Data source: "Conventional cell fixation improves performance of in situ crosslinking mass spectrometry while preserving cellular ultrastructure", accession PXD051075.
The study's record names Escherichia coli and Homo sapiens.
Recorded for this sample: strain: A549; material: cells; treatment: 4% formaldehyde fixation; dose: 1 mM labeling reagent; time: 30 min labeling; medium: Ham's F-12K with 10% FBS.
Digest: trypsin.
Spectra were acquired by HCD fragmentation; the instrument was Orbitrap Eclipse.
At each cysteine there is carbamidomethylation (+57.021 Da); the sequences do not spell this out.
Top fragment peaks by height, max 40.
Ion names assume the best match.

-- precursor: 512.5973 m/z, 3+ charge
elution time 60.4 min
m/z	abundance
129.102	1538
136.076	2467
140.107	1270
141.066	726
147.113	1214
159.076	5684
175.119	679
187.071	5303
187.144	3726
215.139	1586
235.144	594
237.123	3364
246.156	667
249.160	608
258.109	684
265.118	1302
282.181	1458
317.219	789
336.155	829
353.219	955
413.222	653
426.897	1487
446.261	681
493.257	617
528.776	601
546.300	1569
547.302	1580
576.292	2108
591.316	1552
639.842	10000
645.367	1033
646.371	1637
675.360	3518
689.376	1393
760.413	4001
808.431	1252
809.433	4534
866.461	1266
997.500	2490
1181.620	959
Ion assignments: 147.113: y1 +K, 317.219: y3 +GL, 446.261: y4 +E, 866.461: y7 +YKE, 997.500: y8 +M, 1181.620: y9 +K(+56.03), 591.316: y9^2+, 639.842: y10^2+ +P, 426.897: y10^3+, 675.360: y11^2+ +A, 187.071: b2 +DA, 258.109: b3 +A, 129.102: y1-18, 159.076: a2, 282.181: PK(+56.03) internal, 353.219: APK(+56.03) internal, 413.222: PK(+56.03)M internal, 136.076: Y immonium
ID: DAAPK(+56.03)MYKEEGLK - strong
Chemical formula: C68H110N16O22S; Calculated monoisotopic mass: 1534.7701 Da; Intensity explained: 54%; Protein: Solute carrier family 25 member 3 (SLC25A3, Q00325); Position in protein: 202-214; Observed mass: 1534.770 Da